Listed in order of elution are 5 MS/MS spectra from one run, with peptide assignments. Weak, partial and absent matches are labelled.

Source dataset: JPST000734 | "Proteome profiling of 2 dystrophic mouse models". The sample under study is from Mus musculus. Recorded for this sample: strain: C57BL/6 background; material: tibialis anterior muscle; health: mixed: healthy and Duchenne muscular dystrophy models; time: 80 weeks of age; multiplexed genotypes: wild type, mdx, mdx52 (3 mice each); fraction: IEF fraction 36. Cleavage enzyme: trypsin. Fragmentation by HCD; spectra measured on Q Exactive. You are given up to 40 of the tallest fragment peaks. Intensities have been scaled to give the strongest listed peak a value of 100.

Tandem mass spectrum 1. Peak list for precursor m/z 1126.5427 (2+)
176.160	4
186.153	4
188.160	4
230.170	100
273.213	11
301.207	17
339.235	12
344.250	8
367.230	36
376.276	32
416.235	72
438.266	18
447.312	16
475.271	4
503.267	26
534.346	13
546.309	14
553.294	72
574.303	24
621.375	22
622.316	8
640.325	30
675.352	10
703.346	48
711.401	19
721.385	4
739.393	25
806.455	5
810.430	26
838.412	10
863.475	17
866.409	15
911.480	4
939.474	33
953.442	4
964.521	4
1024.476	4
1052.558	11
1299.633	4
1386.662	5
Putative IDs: {"[TMT6plex]-ADSAEYSAM[Dioxidation]TTGGQSSAK[TMT6plex]": "90%"}
Modified residues: a TMT 6/10/11-plex tag on the N-terminus, dioxidation on M9 and a TMT 6/10/11-plex tag on K18; Molecular formula: C86[13C]8H152N22[15N]2O37S; Calculated monoisotopic mass: 2251.0680 Da; Backbone bonds with an ion: 15 of 17; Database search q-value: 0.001
Peak labels: y1 +K[TMT6plex] = 376.276, y2 +A = 447.312, y3 +S = 534.346, y4 +S = 621.375, y6 +GQ = 806.455, y7 +G = 863.475, y8 +T = 964.521, y11 +AM[Dioxidation]T = 1299.633, y12 +S = 1386.662, b1 +[TMT6plex]-A = 301.207, b2 +D = 416.235, b3 +S = 503.267, b4 +A = 574.303, b5 +E = 703.346, b6 +Y = 866.409, b7 +S = 953.442, b8 +A = 1024.476, a1 = 273.213, a3 = 475.271, a4 = 546.309, a5 = 675.352, a6 = 838.412, tag ion = 230.170

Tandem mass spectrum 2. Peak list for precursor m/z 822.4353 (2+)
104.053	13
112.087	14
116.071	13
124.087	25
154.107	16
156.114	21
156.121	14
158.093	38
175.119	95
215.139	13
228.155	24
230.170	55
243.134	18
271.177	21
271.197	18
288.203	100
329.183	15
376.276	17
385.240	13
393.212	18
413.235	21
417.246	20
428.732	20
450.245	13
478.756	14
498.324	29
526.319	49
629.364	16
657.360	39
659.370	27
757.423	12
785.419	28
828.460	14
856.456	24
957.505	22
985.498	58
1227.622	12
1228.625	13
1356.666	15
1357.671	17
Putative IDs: no peptide assigned

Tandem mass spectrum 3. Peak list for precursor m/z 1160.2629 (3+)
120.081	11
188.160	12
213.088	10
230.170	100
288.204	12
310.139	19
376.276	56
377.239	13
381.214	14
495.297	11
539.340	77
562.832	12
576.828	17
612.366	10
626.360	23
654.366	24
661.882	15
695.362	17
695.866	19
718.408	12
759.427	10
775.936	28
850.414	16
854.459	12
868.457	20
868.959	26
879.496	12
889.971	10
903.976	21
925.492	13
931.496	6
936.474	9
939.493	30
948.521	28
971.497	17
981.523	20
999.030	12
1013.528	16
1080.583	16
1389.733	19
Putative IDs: {"[TMT6plex]-EK[TMT6plex]LC[Carbamidomethyl]YVALDFENEM[Oxidation]ATAAS[Dehydrated]SSSLEK[TMT6plex]": "30%"}
Peak labels: y1 +K[TMT6plex] = 376.276, y6 = 879.496, y7 +S[Dehydrated] = 948.521, b4^2+ = 495.297, b5^2+ +Y = 576.828, b6^2+ +V = 626.360, b7^2+ +A = 661.882, b9^2+ +LD = 775.936, y7-17 = 931.496, immonium F = 120.081, tag ion = 230.170

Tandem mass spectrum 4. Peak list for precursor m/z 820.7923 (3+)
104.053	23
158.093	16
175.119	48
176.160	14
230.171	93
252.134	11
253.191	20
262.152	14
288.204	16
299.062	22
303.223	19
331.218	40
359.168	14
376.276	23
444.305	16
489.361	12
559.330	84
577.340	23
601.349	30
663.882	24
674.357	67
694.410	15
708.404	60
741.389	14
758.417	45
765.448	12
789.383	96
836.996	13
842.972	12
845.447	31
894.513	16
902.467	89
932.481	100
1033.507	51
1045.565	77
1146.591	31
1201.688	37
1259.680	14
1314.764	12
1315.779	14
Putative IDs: {"[TMT6plex]-ALTQDDGVAK[TMT6plex]LSIN[Deamidated]TPNSR as its M+1 isotope": "35%", "[TMT6plex]-ALTQDDGVAK[TMT6plex]LSINTPN[Deamidated]SR as its M+1 isotope": "10%"}
Peak labels, assuming the first: y1 +R = 175.119, y2 +S = 262.152, y12^2+ = 765.448, b5 = 758.417, y1-17 = 158.093, y3-17 = 359.168, y14-17^2+ = 842.972, b5-17 = 741.389, tag ion = 230.171

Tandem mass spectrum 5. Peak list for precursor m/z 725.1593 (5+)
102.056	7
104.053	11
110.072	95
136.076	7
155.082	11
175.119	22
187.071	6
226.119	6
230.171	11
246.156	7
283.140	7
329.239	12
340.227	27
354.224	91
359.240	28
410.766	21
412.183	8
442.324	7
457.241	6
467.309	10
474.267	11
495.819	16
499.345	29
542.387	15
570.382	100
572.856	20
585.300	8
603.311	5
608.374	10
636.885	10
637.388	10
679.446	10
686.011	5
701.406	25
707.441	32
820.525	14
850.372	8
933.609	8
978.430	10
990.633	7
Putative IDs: {"[TMT6plex]-VLGAHILGPGAGEMVNEAALALEYGASC[Carbamidomethyl]EDIAR with a potassium ion in place of a proton (+37.956 Da); the site is not settled": "90%"}
Peak labels: y1 +R = 175.119, y2 +A = 246.156, y3 +I = 359.240, y4 +D = 474.267, y5 +E = 603.311, y7 +SC[Carbamidomethyl] = 850.372, y9 +GA = 978.430, b1 +[TMT6plex]-V = 329.239, b2 +L = 442.324, b3 +G = 499.345, b4 +A = 570.382, b5 +H = 707.441, b5^2+ = 354.224, b6 +I = 820.525, b6^2+ = 410.766, b7 +L = 933.609, b7^2+ = 467.309, b8 +G = 990.633, b8^2+ = 495.819, b10^2+ +PG = 572.856, b11^2+ +A = 608.374, b12^2+ +G = 636.885, b13^2+ +E = 701.406, y4-17 = 457.241, y5-18 = 585.300, a4 = 542.387, a5 = 679.446, internal GP = 155.082, internal GE = 187.071, internal PGA = 226.119, internal GPGA = 283.140, internal PGAGE = 412.183, immonium E = 102.056, immonium M = 104.053, immonium H = 110.072, immonium Y = 136.076, tag ion = 230.171, b12^2+ iso1 = 637.388